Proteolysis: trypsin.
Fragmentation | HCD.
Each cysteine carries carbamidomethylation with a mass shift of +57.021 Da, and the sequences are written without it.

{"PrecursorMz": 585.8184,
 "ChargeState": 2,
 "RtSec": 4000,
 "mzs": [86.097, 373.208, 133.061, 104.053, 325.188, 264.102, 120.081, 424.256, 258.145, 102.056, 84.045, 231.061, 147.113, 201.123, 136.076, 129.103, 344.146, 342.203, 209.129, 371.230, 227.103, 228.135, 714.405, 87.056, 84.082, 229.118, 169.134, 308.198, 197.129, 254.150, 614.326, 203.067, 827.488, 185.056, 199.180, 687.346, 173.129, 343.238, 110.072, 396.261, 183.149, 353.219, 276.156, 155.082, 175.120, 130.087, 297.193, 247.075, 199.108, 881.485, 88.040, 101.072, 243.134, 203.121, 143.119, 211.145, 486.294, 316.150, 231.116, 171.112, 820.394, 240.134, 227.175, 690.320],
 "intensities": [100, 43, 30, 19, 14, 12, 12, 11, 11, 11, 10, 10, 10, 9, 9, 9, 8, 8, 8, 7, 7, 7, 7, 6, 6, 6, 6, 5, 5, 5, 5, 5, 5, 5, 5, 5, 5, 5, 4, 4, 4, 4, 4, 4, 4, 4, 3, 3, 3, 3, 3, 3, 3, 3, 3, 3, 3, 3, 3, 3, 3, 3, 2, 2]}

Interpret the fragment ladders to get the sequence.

The precursor sits at m/z 585.8184 with charge 2+, so the neutral mass is 1169.622 Da.

We read the y series from the C-terminus, starting from water plus a proton (19.018):
y1 147.113: +128.095 = K
y2 276.156: +129.043 = E
y3 373.208: +97.052 = P
y4 486.294: +113.086 = L/I
y6 714.405: +228.111 = possibly D + L/I, or E + V, or M + P
y7 827.488: +113.083 = L/I
From the final y ion to the whole peptide (MH+): 343.14 = residues left unassigned

Stepping through the b ions from the N-terminus, beginning from a proton (1.007):
b2 231.061: +230.054 = a mass that would fit D + D
b3 344.146: +113.085 = L/I

The steps fix (230.054 Da)LL(228.111 Da)LPEK, where a mass stands for residues that they leave open. I and L are not distinguished.

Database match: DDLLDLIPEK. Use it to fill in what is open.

DD weighs 230.054, for the gap of 230.054.
DL weighs 228.111, for the gap of 228.111.
Whole peptide: calculated 1169.618 Da, measured 1169.622.

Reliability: very strong
Ion assignments:
- 147.113: y1
- 276.156: y2
- 373.208: y3
- 486.294: y4
- 714.405: y6
- 827.488: y7
- 231.061: b2
- 344.146: b3
- 129.103: y1-H2O
- 130.087: y1-NH3
- 258.145: y2-H2O
- 88.040: a1
- 203.067: a2
- 316.150: a3
- 183.149: IP-CO internal
- 199.108: PE-CO internal
- 199.180: LL-CO internal
- 201.123: DL-CO internal
- 211.145: IP internal
- 227.103: PE internal
- 227.175: LL internal
- 229.118: DL internal
- 342.203: DLL internal
- 84.045: immonium E-H2O
- 84.082: immonium K-NH3
- 86.097: immonium L/I
- 102.056: immonium E